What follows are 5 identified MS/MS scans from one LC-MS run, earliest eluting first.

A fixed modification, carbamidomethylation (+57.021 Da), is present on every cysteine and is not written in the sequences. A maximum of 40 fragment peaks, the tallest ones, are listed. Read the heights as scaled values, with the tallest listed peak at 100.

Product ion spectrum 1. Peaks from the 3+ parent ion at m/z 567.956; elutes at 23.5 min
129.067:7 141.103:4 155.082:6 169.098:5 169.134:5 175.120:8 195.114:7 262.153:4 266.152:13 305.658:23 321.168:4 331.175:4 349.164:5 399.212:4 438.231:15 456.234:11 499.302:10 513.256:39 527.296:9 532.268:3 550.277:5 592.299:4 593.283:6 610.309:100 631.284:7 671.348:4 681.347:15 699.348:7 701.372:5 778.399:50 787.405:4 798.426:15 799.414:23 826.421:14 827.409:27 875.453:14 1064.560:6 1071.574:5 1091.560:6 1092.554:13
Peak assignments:
m/z 175.12: y(1)
m/z 262.15: y(2)
m/z 399.21: y(3)
m/z 456.23: y(4)
m/z 513.26: y(5)
m/z 610.31: y(6)
m/z 305.66: y(6)++
m/z 681.35: y(7)
m/z 778.40: y(8)
m/z 875.45: y(9)
m/z 438.23: y(9)++
m/z 1071.57: y(11)
m/z 701.37: y(14)++
m/z 787.41: y(16)++
m/z 129.07: b(2)
m/z 631.28: b(7)
m/z 827.41: b(9)
m/z 1092.55: b(12)
m/z 592.30: y(6)-H2O
m/z 593.28: y(6)-NH3
m/z 799.41: a(9)
m/z 1064.56: a(12)
m/z 141.10: int PA-CO
m/z 155.08: int PG
m/z 169.10: int PA
m/z 195.11: int PP
m/z 266.15: int PPA
m/z 331.18: int SSR
m/z 349.16: int PGGH
Peptide: GAGN[Deamidated]SSRPVPPAPGGHSR
How sure: near certain
PTMs: deamidation on N4
Observed mass: 1700.846 Da
Stretches of unproven order: G1-A2, G3-N4, S5-R7, P8-V9

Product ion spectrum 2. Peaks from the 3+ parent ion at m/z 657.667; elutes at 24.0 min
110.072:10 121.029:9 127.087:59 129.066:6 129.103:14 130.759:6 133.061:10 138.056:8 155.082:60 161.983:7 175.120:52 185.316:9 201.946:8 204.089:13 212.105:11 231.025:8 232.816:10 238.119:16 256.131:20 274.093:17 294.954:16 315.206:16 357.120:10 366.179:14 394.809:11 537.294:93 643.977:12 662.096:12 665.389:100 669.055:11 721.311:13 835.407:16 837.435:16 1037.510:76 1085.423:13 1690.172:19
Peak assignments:
m/z 175.12: y(1)
m/z 537.29: y(4)
m/z 665.39: y(5)
m/z 837.44: y(7)
m/z 1037.51: y(9)
m/z 155.08: b(2)
m/z 256.13: b(3)
m/z 835.41: b(9)
m/z 238.12: b(3)-H2O
m/z 366.18: b(5)-H2O
m/z 127.09: a(2)
m/z 129.07: int AG
m/z 110.07: imm H
Peptide: PGTAGNISHVAEGDKPQHR
How sure: very likely
PTMs: none
Observed mass: 1969.979 Da
Stretches of unproven order: P1-G2, A4-H9, A11-E12, G13-D14, P16-H18

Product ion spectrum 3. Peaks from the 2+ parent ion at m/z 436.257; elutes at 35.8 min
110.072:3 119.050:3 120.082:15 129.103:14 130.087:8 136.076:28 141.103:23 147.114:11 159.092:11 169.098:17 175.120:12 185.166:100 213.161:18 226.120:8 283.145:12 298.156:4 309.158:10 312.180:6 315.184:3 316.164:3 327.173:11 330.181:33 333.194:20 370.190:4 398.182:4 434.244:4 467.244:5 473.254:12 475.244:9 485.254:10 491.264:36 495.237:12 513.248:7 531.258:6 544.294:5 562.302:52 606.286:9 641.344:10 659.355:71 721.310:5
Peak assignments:
m/z 147.11: y(1)
m/z 333.19: y(2)
m/z 434.24: y(3)
m/z 491.26: y(4)
m/z 562.30: y(5)
m/z 659.36: y(6)
m/z 330.18: y(6)++
m/z 213.16: b(2)
m/z 129.10: y(1)-H2O
m/z 130.09: y(1)-NH3
m/z 315.18: y(2)-H2O
m/z 316.16: y(2)-NH3
m/z 473.25: y(4)-H2O
m/z 544.29: y(5)-H2O
m/z 641.34: y(6)-H2O
m/z 185.17: a(2)
m/z 141.10: int PA-CO
m/z 169.10: int PA
m/z 226.12: int PAG
m/z 513.25: int PAGTW
m/z 159.09: imm W
Peptide: LVPAGTWK
How sure: near certain
PTMs: none
Observed mass: 870.499 Da
Stretches of unproven order: L1-V2

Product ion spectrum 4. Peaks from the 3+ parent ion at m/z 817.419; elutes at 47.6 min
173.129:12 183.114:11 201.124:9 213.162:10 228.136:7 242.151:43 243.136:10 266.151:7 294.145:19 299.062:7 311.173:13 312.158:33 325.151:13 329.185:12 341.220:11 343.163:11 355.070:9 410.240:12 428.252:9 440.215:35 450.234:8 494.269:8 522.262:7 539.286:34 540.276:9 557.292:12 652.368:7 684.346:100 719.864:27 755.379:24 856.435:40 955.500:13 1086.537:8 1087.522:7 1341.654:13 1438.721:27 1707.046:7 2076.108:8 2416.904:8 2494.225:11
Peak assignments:
m/z 450.23: y(4)
m/z 294.15: y(5)++
m/z 684.35: y(6)
m/z 755.38: y(7)
m/z 856.44: y(8)
m/z 955.50: y(9)
m/z 1086.54: y(10)
m/z 1341.65: y(13)
m/z 1438.72: y(14)
m/z 719.86: y(14)++
m/z 557.29: b(5)
m/z 312.16: b(3)-H2O
m/z 440.22: b(4)-H2O
m/z 539.29: b(5)-H2O
m/z 540.28: b(5)-NH3
m/z 652.37: b(6)-H2O
m/z 173.13: int SL-CO
m/z 183.11: int SL-H2O
m/z 201.12: int SL
m/z 213.16: int VL
m/z 228.14: int QV
m/z 242.15: int LQ
m/z 311.17: int SLQ-H2O
m/z 329.19: int SLQ
m/z 341.22: int LQV
m/z 343.16: int PSGT
m/z 428.25: int SLQV
Peptide: ESLQVLPSGTPPGTMVTAPHSSTR
How sure: very likely
PTMs: none
Observed mass: 2449.235 Da
Stretches of unproven order: E1-V5, L6-T10, P12-T14, S21-R24

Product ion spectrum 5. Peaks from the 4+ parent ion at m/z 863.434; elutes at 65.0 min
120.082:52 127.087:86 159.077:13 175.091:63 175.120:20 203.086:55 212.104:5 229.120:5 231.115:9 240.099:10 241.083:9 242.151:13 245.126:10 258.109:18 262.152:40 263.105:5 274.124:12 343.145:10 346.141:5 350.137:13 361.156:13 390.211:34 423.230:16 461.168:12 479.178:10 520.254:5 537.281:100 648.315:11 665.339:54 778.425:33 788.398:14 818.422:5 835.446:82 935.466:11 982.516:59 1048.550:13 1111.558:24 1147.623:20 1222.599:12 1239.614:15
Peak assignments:
m/z 175.12: y(1)
m/z 262.15: y(2)
m/z 390.21: y(3)
m/z 537.28: y(4)
m/z 665.34: y(5)
m/z 778.43: y(6)
m/z 835.45: y(7)
m/z 982.52: y(8)
m/z 1111.56: y(9)
m/z 1239.61: y(10)
m/z 203.09: b(2)
m/z 274.12: b(3)
m/z 361.16: b(4)
m/z 648.32: b(12)++
m/z 245.13: y(2)-NH3
m/z 520.25: y(4)-NH3
m/z 818.42: y(7)-NH3
m/z 1222.60: y(10)-NH3
m/z 343.15: b(4)-H2O
m/z 175.09: a(2)
m/z 159.08: int AS
m/z 229.12: int LD
m/z 240.10: int QE-H2O
m/z 242.15: int IQ
m/z 258.11: int QE
m/z 263.11: int FD
m/z 350.14: int SFD
m/z 479.18: int ESFD
m/z 120.08: imm F
Peptide: AMASPPLDEHVFLVESFDLIQEFGLQFQSR
How sure: very likely
PTMs: none
Observed mass: 3449.707 Da
Stretches of unproven order: A1-M2, P5-F12, L13-I20

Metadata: The sample derives from Homo sapiens. The proteins underwent trypsin digestion. Tandem mass spectra were obtained by HCD.